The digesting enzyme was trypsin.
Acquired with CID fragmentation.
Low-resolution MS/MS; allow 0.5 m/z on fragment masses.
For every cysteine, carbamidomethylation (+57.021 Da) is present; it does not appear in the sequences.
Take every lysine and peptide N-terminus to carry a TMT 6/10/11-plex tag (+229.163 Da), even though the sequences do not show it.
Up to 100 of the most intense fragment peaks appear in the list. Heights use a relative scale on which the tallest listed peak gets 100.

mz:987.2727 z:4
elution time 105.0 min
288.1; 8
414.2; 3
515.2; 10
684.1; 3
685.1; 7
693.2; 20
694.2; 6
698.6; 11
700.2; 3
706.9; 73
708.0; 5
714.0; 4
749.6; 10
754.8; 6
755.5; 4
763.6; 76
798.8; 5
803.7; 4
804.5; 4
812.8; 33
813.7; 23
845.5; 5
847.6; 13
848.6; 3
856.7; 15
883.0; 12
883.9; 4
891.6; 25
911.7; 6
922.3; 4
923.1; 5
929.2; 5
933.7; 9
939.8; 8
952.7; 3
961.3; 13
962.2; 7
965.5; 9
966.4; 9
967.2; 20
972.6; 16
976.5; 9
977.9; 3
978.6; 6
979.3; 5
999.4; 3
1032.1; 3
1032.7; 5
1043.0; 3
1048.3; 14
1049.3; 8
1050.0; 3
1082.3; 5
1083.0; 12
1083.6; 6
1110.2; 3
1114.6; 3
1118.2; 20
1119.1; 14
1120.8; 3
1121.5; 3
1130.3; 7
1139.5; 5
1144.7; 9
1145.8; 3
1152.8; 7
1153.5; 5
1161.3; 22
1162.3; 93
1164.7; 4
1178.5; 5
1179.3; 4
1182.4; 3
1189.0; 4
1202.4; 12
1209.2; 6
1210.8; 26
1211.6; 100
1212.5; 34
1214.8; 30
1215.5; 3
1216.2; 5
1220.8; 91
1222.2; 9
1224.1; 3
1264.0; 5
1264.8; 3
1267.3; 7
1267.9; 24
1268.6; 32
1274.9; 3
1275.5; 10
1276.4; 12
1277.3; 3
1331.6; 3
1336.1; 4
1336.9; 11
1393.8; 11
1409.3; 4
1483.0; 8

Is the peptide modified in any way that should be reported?
No, none to report.

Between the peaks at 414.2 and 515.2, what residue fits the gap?
The interval measures 101.0 and matches threonine (T), residue mass 101.0.

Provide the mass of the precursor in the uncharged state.
3945.062 Da [(m/z − 1.00728) × 4].

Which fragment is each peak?
288.1 = y2, 414.2 = b2, 515.2 = b3, 706.9 = b11^2+, 763.6 = b12^2+, 812.8 = b13^2+, 856.7 = b14^2+, 965.5 = y9-18, 1032.1 = y19^2+, 1083.0 = y20^2+ or b29^3+, 1118.2 = y21^2+, 1144.7 = y32^3+ or b9-17, 1211.6 = y23^2+, 1267.9 = y24^2+, 1275.5 = b10

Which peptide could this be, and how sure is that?
LATPTYGDLNHLVSATMSGVTTSLRFPGQLNADLR
ID confidence: 0.99
Alternative assignments: none found

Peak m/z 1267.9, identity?
At m/z 1267.9: y24^2+, corresponding to the last 24 residues (LVSATMSGVTTSLRFPGQLNADLR), charge 2+.

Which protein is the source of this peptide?
Tubulin beta-3 chain (Tubb3, Q9ERD7), residues 217 to 251.

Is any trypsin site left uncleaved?
Missed sites: 1, after R25.

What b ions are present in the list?
b2, b3, b10, b11, b12, b13 and b14.